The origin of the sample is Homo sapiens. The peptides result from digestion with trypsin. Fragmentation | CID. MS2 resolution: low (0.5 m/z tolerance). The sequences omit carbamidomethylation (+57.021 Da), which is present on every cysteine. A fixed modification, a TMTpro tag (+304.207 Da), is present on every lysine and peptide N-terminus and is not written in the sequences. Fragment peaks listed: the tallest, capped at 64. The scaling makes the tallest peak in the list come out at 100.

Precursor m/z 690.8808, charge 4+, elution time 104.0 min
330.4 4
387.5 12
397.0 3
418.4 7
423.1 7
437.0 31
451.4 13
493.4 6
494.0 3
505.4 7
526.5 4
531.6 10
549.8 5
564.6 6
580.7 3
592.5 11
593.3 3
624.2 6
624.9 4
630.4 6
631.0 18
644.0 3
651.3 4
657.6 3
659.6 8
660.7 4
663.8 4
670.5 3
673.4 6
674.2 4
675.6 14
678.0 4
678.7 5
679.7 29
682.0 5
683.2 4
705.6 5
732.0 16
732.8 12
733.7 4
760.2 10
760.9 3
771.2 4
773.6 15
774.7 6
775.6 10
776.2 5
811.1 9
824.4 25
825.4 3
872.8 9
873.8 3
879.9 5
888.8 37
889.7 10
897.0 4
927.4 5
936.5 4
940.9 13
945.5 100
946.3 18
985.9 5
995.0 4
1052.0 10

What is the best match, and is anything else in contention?
LLQNVLEQEQEQVLYSRPNR
Probability: 99%

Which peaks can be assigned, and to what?
945.5: y15²⁺
888.8: y14²⁺
437.0: b5²⁺
824.4: y13²⁺
773.6: b4
387.5: b4²⁺
1052.0: y17²⁺
760.2: y12²⁺
531.6: b2
775.6: y6-NH3
872.8: b5
659.6: b3
418.4: b1
774.7: b4 iso1
660.7: b3 iso1
873.8: b5 iso1

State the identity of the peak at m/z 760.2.
m/z 760.2 is y12²⁺: the last 12 residues (EQEQVLYSRPNR), charge 2+.

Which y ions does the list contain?
y12, y13, y14, y15 and y17.